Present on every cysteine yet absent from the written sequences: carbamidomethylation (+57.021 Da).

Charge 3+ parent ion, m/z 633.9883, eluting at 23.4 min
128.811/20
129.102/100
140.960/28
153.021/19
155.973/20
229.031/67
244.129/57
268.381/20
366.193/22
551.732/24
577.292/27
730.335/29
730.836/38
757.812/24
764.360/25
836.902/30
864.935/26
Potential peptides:
- KVNVPEESRNGETSPRT [strong]
Modified residues: none | Elemental formula: C77H130N26O30 | Calculated mass: 1898.9446 Da | Precursor mass error: -0.8 ppm | Source protein: Gamma-adducin (ADD3, Q9UEY8) | Protein's organism: Homo sapiens | Precursor neutral mass: 1898.943 Da
Matched peaks:
ion	m/z
b10++	577.292
y13++	730.335
y13++ M+1	730.836
b14++	764.360
y15++	836.902

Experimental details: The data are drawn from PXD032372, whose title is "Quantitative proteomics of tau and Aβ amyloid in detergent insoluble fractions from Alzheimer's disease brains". The sample originates from Homo sapiens. Sample details: material: frontal cortex; clinical group: Alzheimer's disease. Peptides were produced with Lys-N as the protease. The spectra come from Orbitrap Eclipse, and fragmentation was by HCD.